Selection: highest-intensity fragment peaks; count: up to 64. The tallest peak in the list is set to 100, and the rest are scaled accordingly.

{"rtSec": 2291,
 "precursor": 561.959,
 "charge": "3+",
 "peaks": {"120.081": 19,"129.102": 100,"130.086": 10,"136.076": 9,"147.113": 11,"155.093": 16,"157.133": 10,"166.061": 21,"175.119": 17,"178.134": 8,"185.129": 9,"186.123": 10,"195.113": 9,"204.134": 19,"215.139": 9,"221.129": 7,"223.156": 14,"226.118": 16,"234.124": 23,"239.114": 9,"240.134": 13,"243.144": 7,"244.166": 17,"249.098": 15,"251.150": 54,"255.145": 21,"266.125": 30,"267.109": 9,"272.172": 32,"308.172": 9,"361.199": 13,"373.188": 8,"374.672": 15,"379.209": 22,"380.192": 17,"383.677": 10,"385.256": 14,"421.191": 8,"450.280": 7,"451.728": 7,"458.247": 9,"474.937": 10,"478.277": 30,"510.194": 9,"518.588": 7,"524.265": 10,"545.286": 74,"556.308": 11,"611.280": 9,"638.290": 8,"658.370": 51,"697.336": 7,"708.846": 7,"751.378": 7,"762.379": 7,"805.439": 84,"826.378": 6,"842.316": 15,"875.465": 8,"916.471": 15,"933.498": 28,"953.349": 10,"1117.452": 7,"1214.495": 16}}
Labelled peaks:
| m/z | ion |
|---|---|
| 175.119 | y1 |
| 272.172 | y2 |
| 385.256 | y3 |
| 545.286 | y4 |
| 658.370 | y5 |
| 805.439 | y6 |
| 933.498 | y7 |
| 524.265 | y12+++ |
| 251.150 | b2 |
| 380.192 | b3 |
| 751.378 | b6 |
| 255.145 | y2-NH3 |
| 916.471 | y7-NH3 |
| 708.846 | y11-NH3++ |
| 223.156 | a2 |
| 239.114 | HE-CO internal |
| 243.144 | NK internal |
| 249.098 | HE-H2O internal |
| 267.109 | HE internal |
| 421.191 | FLC[+57.0215] internal |
| 510.194 | HEEN internal |
| 120.081 | immonium F |
Candidate: LHEENKQFLC[+57.0215]IPR [very strong, 99%]
PTMs: carbamidomethylation on C10
Formula: C74H118N22O21S
Theoretical neutral mass: 1682.8563 Da
From protein: Large subunit GTPase 1 homolog (LSG1, Q9H089)
Location: 103-115
Neutral mass: 1682.855 Da
Residues whose order the peaks leave open: E4-K6

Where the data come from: This one is from Homo sapiens. Digestion protease: trypsin. Peptides were fragmented with HCD.